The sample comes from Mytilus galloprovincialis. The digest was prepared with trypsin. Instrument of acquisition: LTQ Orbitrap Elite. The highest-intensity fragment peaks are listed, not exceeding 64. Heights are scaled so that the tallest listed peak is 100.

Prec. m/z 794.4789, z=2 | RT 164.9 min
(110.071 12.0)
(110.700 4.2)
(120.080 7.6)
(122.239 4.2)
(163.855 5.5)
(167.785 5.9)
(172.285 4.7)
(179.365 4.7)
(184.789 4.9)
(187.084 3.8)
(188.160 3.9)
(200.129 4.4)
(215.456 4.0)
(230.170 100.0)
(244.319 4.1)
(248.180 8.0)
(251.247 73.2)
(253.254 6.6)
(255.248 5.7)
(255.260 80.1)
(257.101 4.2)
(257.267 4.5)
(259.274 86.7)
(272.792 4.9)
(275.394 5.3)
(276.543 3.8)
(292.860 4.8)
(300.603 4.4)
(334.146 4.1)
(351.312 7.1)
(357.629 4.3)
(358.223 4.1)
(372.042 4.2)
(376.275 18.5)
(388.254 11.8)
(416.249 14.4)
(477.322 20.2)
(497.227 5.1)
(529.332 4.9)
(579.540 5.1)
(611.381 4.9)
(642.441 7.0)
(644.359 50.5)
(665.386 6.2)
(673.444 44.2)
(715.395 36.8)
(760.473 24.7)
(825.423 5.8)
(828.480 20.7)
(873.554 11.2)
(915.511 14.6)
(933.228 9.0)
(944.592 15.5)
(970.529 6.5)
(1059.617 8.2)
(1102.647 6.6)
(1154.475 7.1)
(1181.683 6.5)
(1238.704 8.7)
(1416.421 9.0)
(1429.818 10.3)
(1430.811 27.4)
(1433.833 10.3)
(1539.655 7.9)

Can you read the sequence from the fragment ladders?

The precursor's neutral mass is 1586.943 Da, given m/z 794.4789 and charge 2+.

y fragments, read from the C-terminus, starting with one water and one proton (19.018):
y1 376.275: +357.257 = K(+229.16)
y2 477.322: +101.047 = T
y4 673.444: +196.122 = perhaps P + V (order unknown)
y5 760.473: +87.029 = S
y6 873.554: +113.081 = L/I
y7 944.592: +71.038 = A
y8 1059.617: +115.025 = D
Last y ion to MH+: 528.33 = perhaps L/I + W, after taking off the terminal +229.16 (order unknown)

b ladder, read from the N-terminal end, beginning with a proton (1.007):
b1 416.249: +415.242 = W with the terminal +229.16
b2 529.332: +113.083 = L/I
b3 644.359: +115.027 = D
b4 715.395: +71.036 = A
b5 828.480: +113.085 = L/I
b6 915.511: +87.031 = S

Together the steps give [+229.1629]-WLDALS[196.122]TK[+229.1629], with each open stretch written as its mass. Read L as L or I.

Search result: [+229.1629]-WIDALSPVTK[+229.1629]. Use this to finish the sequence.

196.122 Da is PV, whose residues add up to 196.121.
Total: 1586.944 Da calculated, 1586.943 Da from the precursor.

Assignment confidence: 99%
Fragment assignments:
230.170 → cleaved tag
644.359 → b3
673.444 → y4
715.395 → b4
760.473 → y5
828.480 → b5
477.322 → y2
376.275 → y1
944.592 → y7
915.511 → b6
416.249 → b1
388.254 → a1
873.554 → y6
1059.617 → y8
529.332 → b2